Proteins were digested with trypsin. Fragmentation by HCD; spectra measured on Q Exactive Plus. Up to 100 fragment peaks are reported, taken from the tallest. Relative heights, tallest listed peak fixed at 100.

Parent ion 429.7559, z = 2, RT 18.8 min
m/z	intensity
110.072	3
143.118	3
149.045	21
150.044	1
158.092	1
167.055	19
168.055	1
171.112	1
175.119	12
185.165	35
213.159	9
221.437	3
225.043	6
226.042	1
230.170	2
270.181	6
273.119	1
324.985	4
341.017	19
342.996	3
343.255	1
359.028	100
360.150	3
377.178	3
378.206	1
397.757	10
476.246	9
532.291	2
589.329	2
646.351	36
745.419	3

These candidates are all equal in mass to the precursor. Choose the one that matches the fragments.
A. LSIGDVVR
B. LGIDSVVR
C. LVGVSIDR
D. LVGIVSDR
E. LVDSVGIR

D

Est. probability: 99%
Peak assignments: 646.351 -> y6, 185.165 -> a2, 175.119 -> y1, 476.246 -> y4, 213.159 -> b2, 270.181 -> b3, 745.419 -> y7, 377.178 -> y3, 360.150 -> y3-NH3, 589.329 -> y5, 158.092 -> y1-NH3, 273.119 -> y2-NH3